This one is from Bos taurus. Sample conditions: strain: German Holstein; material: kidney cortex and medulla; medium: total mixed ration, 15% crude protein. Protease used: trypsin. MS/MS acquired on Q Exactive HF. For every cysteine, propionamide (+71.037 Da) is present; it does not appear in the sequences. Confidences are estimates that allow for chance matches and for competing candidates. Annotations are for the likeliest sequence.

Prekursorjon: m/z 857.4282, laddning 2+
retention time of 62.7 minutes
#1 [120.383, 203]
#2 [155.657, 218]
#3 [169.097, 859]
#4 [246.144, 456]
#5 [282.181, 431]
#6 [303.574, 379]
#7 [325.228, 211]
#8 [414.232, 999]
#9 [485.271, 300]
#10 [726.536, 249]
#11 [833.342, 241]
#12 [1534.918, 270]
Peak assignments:
mz,ion
246.14,y2 +LN
414.23,y4 +PA
485.27,y5 +A
833.34,b8
169.10,internal AP
282.18,internal PAL
Sequence: QGQETAM(+15.99)APSLVAPALN (0.90)
Error: +0.9 ppm; Matched intensity: 68%; Bonds covered: 4 of 16; Protein match: Microtubule-associated protein RP/EB family member 1 (MAPRE1, Q3ZBD9); Species: Bos taurus; Order not shown by the fragments: Q1-A8, P9-V12, P14-A15, L16-N17